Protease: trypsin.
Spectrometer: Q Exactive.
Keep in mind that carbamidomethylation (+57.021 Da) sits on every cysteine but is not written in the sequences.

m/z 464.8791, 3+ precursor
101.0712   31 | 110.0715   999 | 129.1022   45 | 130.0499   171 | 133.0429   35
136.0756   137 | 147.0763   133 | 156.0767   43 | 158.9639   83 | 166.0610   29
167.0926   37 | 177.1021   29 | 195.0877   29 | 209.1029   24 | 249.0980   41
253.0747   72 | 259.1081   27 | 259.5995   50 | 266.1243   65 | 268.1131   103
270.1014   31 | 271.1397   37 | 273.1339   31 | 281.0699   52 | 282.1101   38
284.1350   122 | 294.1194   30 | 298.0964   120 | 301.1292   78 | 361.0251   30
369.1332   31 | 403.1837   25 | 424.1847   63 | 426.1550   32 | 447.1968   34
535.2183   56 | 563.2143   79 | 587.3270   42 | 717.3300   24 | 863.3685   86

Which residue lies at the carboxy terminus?
Glutamine, Q.

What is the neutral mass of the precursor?
Neutral mass: 1391.615 Da; formula: (m/z − 1.00728) × 3.

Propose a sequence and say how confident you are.
CHAGHLNGVYHQ
ID confidence: very strong
Close rivals: -

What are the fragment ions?
immonium Q: 101.0712
immonium H: 110.0715
y1-NH3: 130.0499
a1: 133.0429
immonium Y: 136.0756
y1: 147.0763
internal GH-CO: 167.0926
internal GH: 195.0877
internal HA: 209.1029
y2-H2O: 266.1243
a2: 270.1014
internal NGV: 271.1397
internal YH-CO: 273.1339
b5++: 282.1101
y2: 284.1350
b2: 298.0964
internal YH: 301.1292
b3: 369.1332
internal HAGH: 403.1837
b8++: 424.1847
b4: 426.1550
y3: 447.1968
a5: 535.2183
b5: 563.2143
y6: 717.3300

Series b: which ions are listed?
b2, b3, b4, b5 and b8.

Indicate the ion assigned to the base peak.
Peak m/z 110.0715 -> immonium H: the immonium ion of histidine.

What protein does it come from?
Fibrinogen gamma chain (Fgg, Q8VCM7), residues 364 to 375.